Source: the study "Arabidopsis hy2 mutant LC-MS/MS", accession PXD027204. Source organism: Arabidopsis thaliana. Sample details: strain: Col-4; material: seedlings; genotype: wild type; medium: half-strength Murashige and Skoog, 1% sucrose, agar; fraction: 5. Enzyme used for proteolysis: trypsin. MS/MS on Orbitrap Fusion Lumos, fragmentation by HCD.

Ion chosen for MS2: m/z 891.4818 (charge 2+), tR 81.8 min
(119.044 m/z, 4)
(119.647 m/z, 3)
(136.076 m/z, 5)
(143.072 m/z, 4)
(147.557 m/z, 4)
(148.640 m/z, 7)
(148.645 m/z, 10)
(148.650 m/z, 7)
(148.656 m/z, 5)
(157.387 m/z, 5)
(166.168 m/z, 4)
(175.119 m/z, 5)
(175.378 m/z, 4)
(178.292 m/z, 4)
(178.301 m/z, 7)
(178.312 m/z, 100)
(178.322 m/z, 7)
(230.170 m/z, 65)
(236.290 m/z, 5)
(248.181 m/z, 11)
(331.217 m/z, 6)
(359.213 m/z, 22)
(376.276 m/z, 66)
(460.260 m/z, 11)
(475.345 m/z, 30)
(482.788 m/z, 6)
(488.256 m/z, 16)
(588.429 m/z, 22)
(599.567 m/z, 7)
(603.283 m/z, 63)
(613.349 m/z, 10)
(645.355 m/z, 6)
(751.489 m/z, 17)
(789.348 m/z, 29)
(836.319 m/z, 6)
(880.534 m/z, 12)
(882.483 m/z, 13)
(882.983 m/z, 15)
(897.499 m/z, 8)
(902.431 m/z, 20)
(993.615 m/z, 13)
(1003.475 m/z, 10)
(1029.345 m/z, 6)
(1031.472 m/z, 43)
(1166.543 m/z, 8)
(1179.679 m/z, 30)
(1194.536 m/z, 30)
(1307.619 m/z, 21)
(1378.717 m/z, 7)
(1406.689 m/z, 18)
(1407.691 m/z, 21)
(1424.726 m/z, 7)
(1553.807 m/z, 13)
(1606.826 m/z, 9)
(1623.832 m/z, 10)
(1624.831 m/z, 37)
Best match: [TMT6plex]-EEDGELEYLVK[TMT6plex]
Reliability: 0.99
Theoretical neutral mass: 1780.9500 Da | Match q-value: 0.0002 | Order not shown by the fragments: G4-E5
Matched peaks: 376.28 [y1], 475.35 [y2], 588.43 [y3], 751.49 [y4], 880.53 [y5], 993.62 [y6], 1179.68 [y8], 359.21 [b1], 488.26 [b2], 603.28 [b3], 789.35 [b5], 902.43 [b6], 1031.47 [b7], 1194.54 [b8], 1307.62 [b9], 1406.69 [b10], 331.22 [a1], 460.26 [a2], 1003.48 [a7], 1166.54 [a8], 882.48 [parent-H2O++], 136.08 [imm. Y], 230.17 [whole tag], 882.98 [parent-H2O++ M+1], 1407.69 [b10 M+1]